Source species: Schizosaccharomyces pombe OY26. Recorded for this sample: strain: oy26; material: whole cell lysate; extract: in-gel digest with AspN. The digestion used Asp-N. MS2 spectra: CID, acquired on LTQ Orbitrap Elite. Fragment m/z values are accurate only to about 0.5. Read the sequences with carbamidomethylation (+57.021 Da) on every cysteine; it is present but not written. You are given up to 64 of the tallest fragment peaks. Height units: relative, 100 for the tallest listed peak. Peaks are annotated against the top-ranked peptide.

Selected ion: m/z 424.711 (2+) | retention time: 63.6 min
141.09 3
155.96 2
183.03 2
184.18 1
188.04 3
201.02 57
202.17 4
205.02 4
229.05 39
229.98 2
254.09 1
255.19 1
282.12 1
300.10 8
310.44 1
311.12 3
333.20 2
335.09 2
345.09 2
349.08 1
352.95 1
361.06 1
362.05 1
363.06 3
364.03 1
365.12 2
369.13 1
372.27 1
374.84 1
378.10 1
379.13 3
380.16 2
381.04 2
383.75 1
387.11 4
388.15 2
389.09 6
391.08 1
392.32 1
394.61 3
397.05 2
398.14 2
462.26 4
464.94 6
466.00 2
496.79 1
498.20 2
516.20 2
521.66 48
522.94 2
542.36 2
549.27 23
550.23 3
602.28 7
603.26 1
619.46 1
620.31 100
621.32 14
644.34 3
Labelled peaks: {"205.02": "y1", "462.26": "y3", "549.27": "y4", "620.31": "y5", "229.05": "b2", "300.10": "b3", "387.11": "b4", "644.34": "b6", "602.28": "y5-H2O", "498.20": "b5-H2O", "201.02": "a2", "550.23": "y4 isotope", "621.32": "y5 isotope"}
Top candidate: DIASEKW - secure, 99%
Calculated monoisotopic mass: 847.4076 Da
Share of listed intensity explained: 66%
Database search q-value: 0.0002
Protein's organism: Schizosaccharomyces pombe
Measured neutral mass: 847.407 Da